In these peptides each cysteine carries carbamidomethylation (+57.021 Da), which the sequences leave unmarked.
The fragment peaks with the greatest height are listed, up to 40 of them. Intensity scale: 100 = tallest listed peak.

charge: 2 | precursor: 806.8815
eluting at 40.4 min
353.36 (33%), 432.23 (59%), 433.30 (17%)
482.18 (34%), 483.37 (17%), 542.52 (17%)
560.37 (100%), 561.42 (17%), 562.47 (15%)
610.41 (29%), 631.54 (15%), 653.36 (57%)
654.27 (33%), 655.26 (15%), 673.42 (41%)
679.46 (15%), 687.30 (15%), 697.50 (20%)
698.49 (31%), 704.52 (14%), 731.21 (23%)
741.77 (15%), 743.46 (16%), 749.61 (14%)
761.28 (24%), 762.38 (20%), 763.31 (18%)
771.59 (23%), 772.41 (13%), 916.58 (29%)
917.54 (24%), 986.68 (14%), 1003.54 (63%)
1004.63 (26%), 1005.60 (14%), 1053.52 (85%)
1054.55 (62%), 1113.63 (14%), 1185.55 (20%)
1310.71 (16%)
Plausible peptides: {"[Gln->pyro-Glu]-QLQEQSENLQQER": "confident"}
PTMs: cyclisation to pyroglutamate on the N-terminus
Formula: C65H105N21O27
Calculated mass: 1611.7489 Da
Error: -0.3 ppm
Bond coverage: 7 of 12
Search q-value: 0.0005
Protein: Uncharacterized protein (TCDM_00673, V5C1A8)
Position in protein: 287-299
Taxon: Trypanosoma cruzi
Precursor neutral mass: 1611.748 Da
Order taken from the database: Q1-Q3, E7-N8, Q11-R13
Peak annotations:
  353.36 b3
  432.23 y3
  433.30 y3 iso1
  482.18 b4
  560.37 y4
  561.42 y4 iso1
  610.41 b5
  673.42 y5
  679.46 b6-H2O
  697.50 b6
  916.58 y7
  1003.54 y8
  1004.63 y8 iso1
  1053.52 b9
  1054.55 b9 iso1
  1113.63 y9-H2O

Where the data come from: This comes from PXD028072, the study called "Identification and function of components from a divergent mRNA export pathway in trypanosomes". The sample originates from Trypanosoma cruzi Dm28c. Conditions of this sample: strain: Dm28c; genotype: wild type. The peptides result from digestion with trypsin. Instrument of acquisition: LTQ Orbitrap XL ETD. Fragments were measured at unit resolution, so match them within 0.5 m/z.